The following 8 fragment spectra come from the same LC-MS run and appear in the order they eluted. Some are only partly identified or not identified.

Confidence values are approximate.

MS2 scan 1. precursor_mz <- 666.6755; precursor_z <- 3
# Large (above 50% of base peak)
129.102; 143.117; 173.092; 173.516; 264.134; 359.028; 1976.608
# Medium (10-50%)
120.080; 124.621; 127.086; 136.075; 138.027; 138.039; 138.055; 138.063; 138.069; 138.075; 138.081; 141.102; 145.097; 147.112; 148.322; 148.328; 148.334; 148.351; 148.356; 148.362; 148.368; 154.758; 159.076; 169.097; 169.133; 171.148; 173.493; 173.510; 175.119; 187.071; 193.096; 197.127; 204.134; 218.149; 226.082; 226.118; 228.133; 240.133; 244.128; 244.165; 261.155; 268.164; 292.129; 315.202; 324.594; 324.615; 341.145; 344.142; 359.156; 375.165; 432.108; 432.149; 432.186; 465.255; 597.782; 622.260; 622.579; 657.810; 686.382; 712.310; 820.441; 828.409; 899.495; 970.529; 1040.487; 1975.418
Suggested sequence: ATADPVAETTAAAAAGDAKPAK, probability 0.90
Protein match: H15 domain-containing protein (CFC21_074065, A0A9R1KVW3) | Cleavage: one end was not made by the enzyme
Explained peaks:
- y1, 147.112
- y2, 218.149
- y3, 315.202
- y7, 686.382
- y10, 899.495
- y11, 970.529
- y18^2+, 820.441
- b2, 173.092
- b3, 244.128
- b4, 359.156
- y1-18, 129.102
- b3-18, 226.118
- b4-18, 341.145
- a2, 145.097

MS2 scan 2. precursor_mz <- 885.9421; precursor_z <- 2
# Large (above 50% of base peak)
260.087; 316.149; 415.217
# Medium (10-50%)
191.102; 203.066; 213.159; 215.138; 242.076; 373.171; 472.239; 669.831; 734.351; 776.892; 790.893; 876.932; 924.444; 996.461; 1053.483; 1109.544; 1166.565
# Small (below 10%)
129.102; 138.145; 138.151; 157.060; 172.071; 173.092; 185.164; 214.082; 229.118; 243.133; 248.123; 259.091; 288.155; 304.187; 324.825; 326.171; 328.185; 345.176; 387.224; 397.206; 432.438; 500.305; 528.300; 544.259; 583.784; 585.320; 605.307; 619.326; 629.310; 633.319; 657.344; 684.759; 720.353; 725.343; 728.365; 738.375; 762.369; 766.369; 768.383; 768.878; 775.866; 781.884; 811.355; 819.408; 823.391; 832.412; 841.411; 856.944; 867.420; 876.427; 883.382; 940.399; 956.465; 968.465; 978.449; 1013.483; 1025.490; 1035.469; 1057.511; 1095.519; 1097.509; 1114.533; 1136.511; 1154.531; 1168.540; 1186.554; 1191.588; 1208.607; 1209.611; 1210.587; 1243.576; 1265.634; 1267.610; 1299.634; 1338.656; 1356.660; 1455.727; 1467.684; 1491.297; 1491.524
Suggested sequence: SDIVIETH[Carbamidomethyl]KEEELTA, probability 0.55; or SDIVIETHKE[Carbamidomethyl]EELTA, probability 0.10; or [Carbamidomethyl]-SDIVIETHKEEELTA, probability 0.05
Explained peaks (best match):
- y2, 191.102
- y3, 304.187
- y7, 819.408
- y8, 1013.483
- y9, 1114.533
- y10, 1243.576
- y11, 1356.660
- y12, 1455.727
- y12^2+, 728.365
- b2, 203.066
- b3, 316.149
- b4, 415.217
- b5, 528.300
- b6, 657.344
- b10, 1209.611
- b10^2+, 605.307
- b11, 1338.656
- b11^2+, 669.831
- b12, 1467.684
- b12^2+, 734.351
- b13^2+, 790.893
- b14^2+, 841.411
- y2-18, 173.092
- y5-18, 544.259
- y8-17, 996.461
- y9-17, 1097.509
- b4-18, 397.206
- b10-18, 1191.588
- b12-18^2+, 725.343
- b13-18^2+, 781.884
- b14-18^2+, 832.412
- a3, 288.155
- a4, 387.224
- a5, 500.305
- precursor-18^2+, 876.932
- int(IV-28), 185.164
- int(IV), 213.159
- int(LT), 215.138
- int(DI), 229.118
- int(IE), 243.133
- int(EE), 259.091
- int(DIV), 328.185

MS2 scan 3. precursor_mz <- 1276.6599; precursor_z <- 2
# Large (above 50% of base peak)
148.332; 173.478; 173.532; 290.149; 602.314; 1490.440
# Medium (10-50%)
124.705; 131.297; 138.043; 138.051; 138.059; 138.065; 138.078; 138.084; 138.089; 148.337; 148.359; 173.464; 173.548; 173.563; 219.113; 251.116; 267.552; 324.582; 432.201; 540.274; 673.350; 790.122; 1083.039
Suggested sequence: FAAVPSGGGAIAVGAPAAASGGAAAPAAESK, probability 0.60
Explained peaks:
- y6, 602.314
- y7, 673.350
- b2, 219.113
- b3, 290.149

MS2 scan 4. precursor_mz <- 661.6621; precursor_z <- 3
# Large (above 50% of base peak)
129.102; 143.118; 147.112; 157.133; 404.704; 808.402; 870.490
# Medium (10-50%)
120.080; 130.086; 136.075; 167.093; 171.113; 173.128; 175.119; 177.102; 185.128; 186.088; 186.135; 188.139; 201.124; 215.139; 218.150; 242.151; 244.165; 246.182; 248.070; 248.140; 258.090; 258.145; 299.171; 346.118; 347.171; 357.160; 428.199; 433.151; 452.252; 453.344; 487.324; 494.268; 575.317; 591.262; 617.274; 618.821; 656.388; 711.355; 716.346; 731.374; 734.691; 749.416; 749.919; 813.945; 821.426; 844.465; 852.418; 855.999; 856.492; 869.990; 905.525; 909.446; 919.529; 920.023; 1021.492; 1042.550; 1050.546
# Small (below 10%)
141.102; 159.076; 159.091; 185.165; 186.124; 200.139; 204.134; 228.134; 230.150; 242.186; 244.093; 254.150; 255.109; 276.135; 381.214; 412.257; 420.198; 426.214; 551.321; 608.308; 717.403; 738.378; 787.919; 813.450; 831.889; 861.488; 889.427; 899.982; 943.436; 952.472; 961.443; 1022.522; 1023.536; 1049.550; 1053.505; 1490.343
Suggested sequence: AISC[Carbamidomethyl]GQVSSALTPC[Carbamidomethyl]VAYAK, probability 0.99
Protein match: Non-specific lipid-transfer protein (LTP2, L7Q3U1) | Cleavage: one end was not made by the enzyme
Explained peaks:
- y1, 147.112
- y2, 218.150
- y3, 381.214
- y4, 452.252
- y5, 551.321
- y6, 711.355
- y7, 808.402
- y7^2+, 404.704
- y8, 909.446
- y9, 1022.522
- b2, 185.128
- b6, 617.274
- b7, 716.346
- b10, 961.443
- y1-18, 129.102
- y1-17, 130.086
- y2-18, 200.139
- y2-17, 201.124
- b3-18, 254.150
- b10-18, 943.436
- a2, 157.133
- a3, 244.165
- int(C[Carbamidomethyl]GQ), 346.118
- int(PC[Carbamidomethyl]V), 357.160
- int(PC[Carbamidomethyl]VA), 428.199
- int(SC[Carbamidomethyl]GQ), 433.151
- int(PC[Carbamidomethyl]VAY), 591.262
- imm(Y), 136.075

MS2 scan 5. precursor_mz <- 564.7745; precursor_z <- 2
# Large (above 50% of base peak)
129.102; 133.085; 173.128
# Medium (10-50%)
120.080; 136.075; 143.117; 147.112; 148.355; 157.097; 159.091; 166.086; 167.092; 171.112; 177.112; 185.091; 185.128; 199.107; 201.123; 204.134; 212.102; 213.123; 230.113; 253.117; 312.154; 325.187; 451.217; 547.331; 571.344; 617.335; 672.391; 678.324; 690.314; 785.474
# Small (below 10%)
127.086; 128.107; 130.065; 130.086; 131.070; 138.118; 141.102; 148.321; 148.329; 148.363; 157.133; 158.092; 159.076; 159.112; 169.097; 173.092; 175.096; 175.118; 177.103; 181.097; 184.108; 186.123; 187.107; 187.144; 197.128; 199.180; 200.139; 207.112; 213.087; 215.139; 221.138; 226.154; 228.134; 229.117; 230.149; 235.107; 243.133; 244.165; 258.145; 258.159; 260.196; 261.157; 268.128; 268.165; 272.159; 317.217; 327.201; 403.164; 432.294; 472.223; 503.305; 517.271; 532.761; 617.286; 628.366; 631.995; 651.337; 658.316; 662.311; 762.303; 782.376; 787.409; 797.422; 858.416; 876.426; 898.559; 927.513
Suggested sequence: KFC[Carbamidomethyl]LEPTSF, probability 0.40
Explained peaks:
- y1, 166.086
- y2, 253.117
- y4, 451.217
- b5, 678.324
- b7, 876.426
- y2-18, 235.107
- b2-18, 258.159
- b7-18, 858.416
- imm(F), 120.080

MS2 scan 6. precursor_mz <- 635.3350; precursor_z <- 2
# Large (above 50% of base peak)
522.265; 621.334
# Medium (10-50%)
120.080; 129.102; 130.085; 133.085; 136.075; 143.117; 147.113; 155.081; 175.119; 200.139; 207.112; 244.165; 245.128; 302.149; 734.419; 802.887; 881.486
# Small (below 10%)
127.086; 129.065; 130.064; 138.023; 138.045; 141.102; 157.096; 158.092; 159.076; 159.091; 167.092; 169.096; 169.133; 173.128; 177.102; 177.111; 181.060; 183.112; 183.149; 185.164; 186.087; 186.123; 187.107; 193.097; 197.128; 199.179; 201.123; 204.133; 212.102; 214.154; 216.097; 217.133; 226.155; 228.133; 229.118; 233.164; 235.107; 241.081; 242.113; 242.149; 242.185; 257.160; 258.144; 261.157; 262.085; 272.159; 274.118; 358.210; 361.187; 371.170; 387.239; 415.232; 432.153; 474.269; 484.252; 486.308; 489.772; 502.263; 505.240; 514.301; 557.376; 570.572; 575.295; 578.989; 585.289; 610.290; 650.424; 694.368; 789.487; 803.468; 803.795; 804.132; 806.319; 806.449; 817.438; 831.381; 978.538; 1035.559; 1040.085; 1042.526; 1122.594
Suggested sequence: FSGPFLVPSYR, probability 0.99
Cleavage: one end was not made by the enzyme
Explained peaks:
- y1, 175.119
- y4, 522.265
- y5, 621.334
- y6, 734.419
- y7, 881.486
- y8, 978.538
- y8^2+, 489.772
- y9, 1035.559
- y10, 1122.594
- b2, 235.107
- y1-17, 158.092
- y4-17, 505.240
- b3-18, 274.118
- b4-18, 371.170
- a2, 207.112
- int(GP-28), 127.086
- int(GP), 155.081
- int(VP-28), 169.133
- int(VP), 197.128
- int(PF-28), 217.133
- int(FL-28), 233.164
- int(SGP), 242.113
- int(PF), 245.128
- int(FL), 261.157
- int(GPF), 302.149
- int(PFL), 358.210
- int(GPFL), 415.232
- imm(F), 120.080
- imm(Y), 136.075

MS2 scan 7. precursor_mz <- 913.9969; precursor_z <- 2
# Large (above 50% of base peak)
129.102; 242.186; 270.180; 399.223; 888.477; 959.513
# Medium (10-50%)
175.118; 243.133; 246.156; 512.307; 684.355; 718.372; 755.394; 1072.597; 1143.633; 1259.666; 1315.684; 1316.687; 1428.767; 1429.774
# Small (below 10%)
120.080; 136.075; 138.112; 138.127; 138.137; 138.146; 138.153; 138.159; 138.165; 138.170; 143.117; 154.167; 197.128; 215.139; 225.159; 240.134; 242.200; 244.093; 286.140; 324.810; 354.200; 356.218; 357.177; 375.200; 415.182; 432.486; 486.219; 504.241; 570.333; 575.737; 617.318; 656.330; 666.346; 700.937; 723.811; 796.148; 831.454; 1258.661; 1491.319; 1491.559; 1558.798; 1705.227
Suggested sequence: [Carbamidomethyl]-VLELGDAIAGLTLEEAR, probability 0.75
Explained peaks:
- y1, 175.118
- y2, 246.156
- y3, 375.200
- y4, 504.241
- y5, 617.318
- y6, 718.372
- y7, 831.454
- y8, 888.477
- y9, 959.513
- y10, 1072.597
- y11, 1143.633
- y12, 1258.661
- y13, 1315.684
- y14, 1428.767
- b2, 270.180
- b3, 399.223
- b4, 512.307
- b6, 684.355
- b7, 755.394
- b6-18, 666.346
- a1, 129.102
- a2, 242.186
- int(LT-18), 197.128
- int(LT), 215.139
- int(LE), 243.133
- int(GDA), 244.093
- int(LGD), 286.140
- int(LEL), 356.218
- int(LGDA), 357.177
- int(ELGD), 415.182
- y12 isotope, 1259.666
- y13 isotope, 1316.687
- y14 isotope, 1429.774

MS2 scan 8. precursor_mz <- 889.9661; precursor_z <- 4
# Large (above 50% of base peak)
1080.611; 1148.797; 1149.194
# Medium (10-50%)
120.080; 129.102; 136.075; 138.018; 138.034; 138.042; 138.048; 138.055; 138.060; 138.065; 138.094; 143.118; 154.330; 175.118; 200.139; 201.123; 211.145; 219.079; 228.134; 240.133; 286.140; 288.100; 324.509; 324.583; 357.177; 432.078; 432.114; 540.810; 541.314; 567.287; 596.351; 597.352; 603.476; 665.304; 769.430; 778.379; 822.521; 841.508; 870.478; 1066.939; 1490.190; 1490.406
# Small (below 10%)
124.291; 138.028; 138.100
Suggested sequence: HAGDLGNIVANAEGVAETTIVDSQIPLTGPNAVVGR at M+1, probability 0.60
Explained peaks:
- y1, 175.118
- y8, 769.430
- y9, 870.478
- y11, 1080.611
- y11^2+, 540.810
- y12^2+, 597.352
- b7, 665.304
- b8, 778.379
- b12^2+, 567.287
- int(GVA), 228.134
- int(GDL), 286.140
- int(AGDL), 357.177
- y11^2+ isotope, 541.314

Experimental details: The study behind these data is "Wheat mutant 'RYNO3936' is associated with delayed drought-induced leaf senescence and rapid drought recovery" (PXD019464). Species: Triticum aestivum. Experimental condition: material: leaf. The peptides come from proteins digested with trypsin. The mass spectrometer used for acquisition was Orbitrap Fusion.